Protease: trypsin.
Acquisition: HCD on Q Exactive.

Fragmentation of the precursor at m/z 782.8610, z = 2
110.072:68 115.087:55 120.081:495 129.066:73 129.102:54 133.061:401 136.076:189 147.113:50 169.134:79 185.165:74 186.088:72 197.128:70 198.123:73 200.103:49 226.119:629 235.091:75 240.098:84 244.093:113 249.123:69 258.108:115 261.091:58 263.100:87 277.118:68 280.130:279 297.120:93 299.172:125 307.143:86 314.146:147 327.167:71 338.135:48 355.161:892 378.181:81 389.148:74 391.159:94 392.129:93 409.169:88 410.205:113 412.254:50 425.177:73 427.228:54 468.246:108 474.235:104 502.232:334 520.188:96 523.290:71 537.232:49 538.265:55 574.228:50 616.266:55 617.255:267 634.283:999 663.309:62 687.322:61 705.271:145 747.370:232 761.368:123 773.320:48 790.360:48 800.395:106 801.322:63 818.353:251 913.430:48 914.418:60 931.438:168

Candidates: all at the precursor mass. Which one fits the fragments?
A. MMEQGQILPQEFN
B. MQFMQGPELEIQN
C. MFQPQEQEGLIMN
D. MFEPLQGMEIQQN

Answer: A

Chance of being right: 99%
Ion assignments:
  120.081 immonium F
  133.061 y1
  186.088 int. QG
  198.123 int. PQ-CO
  226.119 int. PQ
  235.091 a2
  240.098 int. EQ-H2O
  249.123 int. EF-CO
  258.108 int. EQ
  261.091 int. ME
  263.100 y2-NH3
  277.118 int. EF
  280.130 y2
  299.172 int. GQI
  314.146 int. QGQ
  355.161 int. PQE
  389.148 int. MEQ
  391.159 y3-H2O
  392.129 b3
  409.169 y3
  412.254 int. GQIL
  427.228 int. QGQI
  468.246 int. LPQE
  502.232 int. PQEF
  520.188 b4
  537.232 y4
  617.255 y5-NH3
  634.283 y5
  705.271 b6
  747.370 y6
  790.360 a7
  801.322 b7-NH3
  818.353 b7
  913.430 b8-H2O
  914.418 b8-NH3
  931.438 b8